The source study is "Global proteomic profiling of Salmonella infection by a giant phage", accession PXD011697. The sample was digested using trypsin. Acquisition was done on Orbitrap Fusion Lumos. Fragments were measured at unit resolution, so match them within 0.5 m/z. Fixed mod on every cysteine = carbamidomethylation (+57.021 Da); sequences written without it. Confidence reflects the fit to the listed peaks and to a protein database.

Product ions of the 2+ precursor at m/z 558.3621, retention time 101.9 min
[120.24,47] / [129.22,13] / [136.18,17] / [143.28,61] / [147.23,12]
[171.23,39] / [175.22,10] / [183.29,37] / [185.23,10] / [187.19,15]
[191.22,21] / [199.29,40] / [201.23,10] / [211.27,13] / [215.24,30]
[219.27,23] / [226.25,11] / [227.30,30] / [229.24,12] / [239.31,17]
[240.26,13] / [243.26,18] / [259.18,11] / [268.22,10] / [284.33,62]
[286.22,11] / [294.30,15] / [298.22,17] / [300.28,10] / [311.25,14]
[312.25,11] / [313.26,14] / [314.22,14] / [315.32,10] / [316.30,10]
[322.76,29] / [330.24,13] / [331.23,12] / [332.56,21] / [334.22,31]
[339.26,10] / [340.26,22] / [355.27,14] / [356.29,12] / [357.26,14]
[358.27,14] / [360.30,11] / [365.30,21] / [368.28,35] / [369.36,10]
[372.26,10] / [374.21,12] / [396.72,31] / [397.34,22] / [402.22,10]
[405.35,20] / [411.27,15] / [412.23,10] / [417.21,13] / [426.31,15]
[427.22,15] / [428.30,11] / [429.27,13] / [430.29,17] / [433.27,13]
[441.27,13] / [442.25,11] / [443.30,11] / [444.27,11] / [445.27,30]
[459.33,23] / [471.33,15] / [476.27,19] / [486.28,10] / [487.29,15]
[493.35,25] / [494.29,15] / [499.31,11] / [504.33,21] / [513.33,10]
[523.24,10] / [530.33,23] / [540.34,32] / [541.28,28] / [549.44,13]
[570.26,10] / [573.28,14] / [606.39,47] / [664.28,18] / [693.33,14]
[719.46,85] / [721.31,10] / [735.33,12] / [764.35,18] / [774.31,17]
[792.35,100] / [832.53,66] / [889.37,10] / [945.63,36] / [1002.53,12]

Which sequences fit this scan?
GILLLLQAFK
Chance of being right: 99%
Next best: -

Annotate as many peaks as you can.
ion	m/z
imm(F)	120.24
a(2)+	143.28
y(1)+	147.23
b(2)+	171.23
b(3)+	284.33
y(2)+	294.30
y(3)+	365.30
b(4)+	397.34
y(4)-NH3+	476.27
y(4)+	493.35
precursor-H2O++	549.44
y(5)+	606.39
y(6)+	719.46
y(7)+	832.53
y(8)+	945.63

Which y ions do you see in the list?
y1, y2, y3, y4, y5, y6, y7 and y8.